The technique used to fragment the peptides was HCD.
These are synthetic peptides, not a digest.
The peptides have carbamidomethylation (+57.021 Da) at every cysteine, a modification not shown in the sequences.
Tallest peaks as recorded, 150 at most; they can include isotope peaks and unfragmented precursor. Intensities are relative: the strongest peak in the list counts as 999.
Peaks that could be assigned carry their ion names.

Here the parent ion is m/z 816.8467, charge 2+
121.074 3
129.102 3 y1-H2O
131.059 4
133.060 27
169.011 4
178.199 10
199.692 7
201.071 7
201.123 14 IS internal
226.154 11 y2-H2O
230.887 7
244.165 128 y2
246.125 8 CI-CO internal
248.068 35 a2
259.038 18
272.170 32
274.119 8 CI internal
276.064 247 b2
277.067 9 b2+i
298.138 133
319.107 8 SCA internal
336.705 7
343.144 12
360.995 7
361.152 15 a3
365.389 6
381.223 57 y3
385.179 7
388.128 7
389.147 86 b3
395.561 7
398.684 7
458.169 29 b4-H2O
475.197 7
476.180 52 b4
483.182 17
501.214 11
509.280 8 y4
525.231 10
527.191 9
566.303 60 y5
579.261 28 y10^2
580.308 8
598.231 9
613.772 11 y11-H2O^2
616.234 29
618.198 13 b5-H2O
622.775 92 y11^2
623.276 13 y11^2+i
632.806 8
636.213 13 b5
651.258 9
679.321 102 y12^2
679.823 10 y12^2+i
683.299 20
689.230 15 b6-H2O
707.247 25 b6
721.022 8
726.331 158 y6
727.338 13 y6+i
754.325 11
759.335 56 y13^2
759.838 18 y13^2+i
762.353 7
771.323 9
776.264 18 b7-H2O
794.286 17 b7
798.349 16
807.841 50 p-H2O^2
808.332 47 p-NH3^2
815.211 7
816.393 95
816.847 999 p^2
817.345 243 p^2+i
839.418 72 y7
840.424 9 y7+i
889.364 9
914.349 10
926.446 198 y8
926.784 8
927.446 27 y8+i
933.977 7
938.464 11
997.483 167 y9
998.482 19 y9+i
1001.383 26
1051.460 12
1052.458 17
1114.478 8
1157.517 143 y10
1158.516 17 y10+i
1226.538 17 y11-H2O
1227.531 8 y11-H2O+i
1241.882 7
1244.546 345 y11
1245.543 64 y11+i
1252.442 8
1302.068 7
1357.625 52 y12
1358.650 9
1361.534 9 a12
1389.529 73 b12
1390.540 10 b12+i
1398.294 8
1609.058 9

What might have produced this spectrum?
DCISCASICGQHPK
Conf.: confident, 99%

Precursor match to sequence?
Calculated m/z 816.8500 implies an error of -4.0 ppm.

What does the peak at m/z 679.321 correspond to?
You are looking at y12^2 at m/z 679.321, which corresponds to the last 12 residues (ISCASICGQHPK), charge 2+.